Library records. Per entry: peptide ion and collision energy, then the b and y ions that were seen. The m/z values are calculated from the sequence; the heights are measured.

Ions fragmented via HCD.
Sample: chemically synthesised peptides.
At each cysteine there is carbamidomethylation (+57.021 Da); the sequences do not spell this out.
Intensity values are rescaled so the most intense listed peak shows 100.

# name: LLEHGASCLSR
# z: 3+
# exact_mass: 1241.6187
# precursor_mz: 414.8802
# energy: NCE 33
  175.119 : 49 <y1>
  227.175 : 5 <b2>
  262.151 : 29 <y2>
  268.136 : 5 <y4++>
  375.235 : 40 <y3>
  444.211 : 100 <y8++>
  508.733 : 15 <y9++>
  535.266 : 30 <y4>
  565.275 : 39 <y10++>
  621.336 : 5 <b6>
  622.298 : 28 <y5>
  693.335 : 17 <y6>
  708.367 : 7 <b7>
  750.356 : 78 <y7>
  887.415 : 9 <y8>
$$$$

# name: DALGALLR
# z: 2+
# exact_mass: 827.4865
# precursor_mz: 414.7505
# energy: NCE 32
  175.119 : 10 <y1>
  187.071 : 21 <b2>
  288.203 : 4 <y2>
  300.155 : 2 <b3>
  321.719 : 2 <y6++>
  357.177 : 1 <b4>
  401.287 : 7 <y3>
  428.214 : 1 <b5>
  472.324 : 14 <y4>
  529.346 : 100 <y5>
  642.430 : 32 <y6>
  713.467 : 1 <y7>
$$$$

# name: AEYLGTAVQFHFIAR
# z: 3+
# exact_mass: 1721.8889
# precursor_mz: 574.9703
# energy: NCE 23
  175.119 : 1 <y1>
  201.087 : 27 <b2>
  246.156 : 1 <y2>
  322.187 : 1 <y5++>
  359.240 : 1 <y3>
  364.150 : 28 <b3>
  395.722 : 1 <y6++>
  459.751 : 2 <y7++>
  477.234 : 6 <b4>
  509.285 : 5 <y8++>
  534.256 : 1 <b5>
  544.804 : 7 <y9++>
  595.327 : 11 <y10++>
  623.838 : 100 <y11++>
  635.304 : 1 <b6>
  643.367 : 2 <y5>
  680.380 : 34 <y12++>
  706.341 : 1 <b7>
  761.912 : 43 <y13++>
  790.436 : 2 <y6>
  826.433 : 1 <y14++>
  918.494 : 3 <y7>
  1017.563 : 1 <y8>
  1088.600 : 1 <y9>
  1246.669 : 1 <y11>
$$$$

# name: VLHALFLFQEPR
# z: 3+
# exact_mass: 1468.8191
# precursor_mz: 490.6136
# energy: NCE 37
  136.589 : 1 <y2++>
  175.119 : 18 <y1>
  213.160 : 1 <b2>
  265.140 : 1 <y4++>
  272.172 : 100 <y2>
  338.674 : 2 <y5++>
  350.219 : 22 <b3>
  401.214 : 17 <y3>
  421.256 : 31 <b4>
  529.273 : 63 <y4>
  534.340 : 33 <b5>
  676.341 : 47 <y5>
  681.408 : 35 <b6>
  789.425 : 5 <y6>
  794.492 : 7 <b7>
  936.494 : 1 <y7>
  941.561 : 1 <b8>
  1049.578 : 1 <y8>
  1120.615 : 1 <y9>
$$$$

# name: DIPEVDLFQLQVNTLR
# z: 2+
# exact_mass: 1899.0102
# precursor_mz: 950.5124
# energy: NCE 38
  175.119 : 93 <y1>
  229.118 : 34 <b2>
  288.203 : 21 <y2>
  326.171 : 100 <b3>
  503.294 : 24 <y4>
  554.282 : 19 <b5>
  602.362 : 25 <y5>
  730.421 : 52 <y6>
  843.505 : 52 <y7>
  971.563 : 52 <y8>
  1118.632 : 83 <y9>
  1231.716 : 26 <y10>
  1346.743 : 43 <y11>
  1445.811 : 22 <y12>
$$$$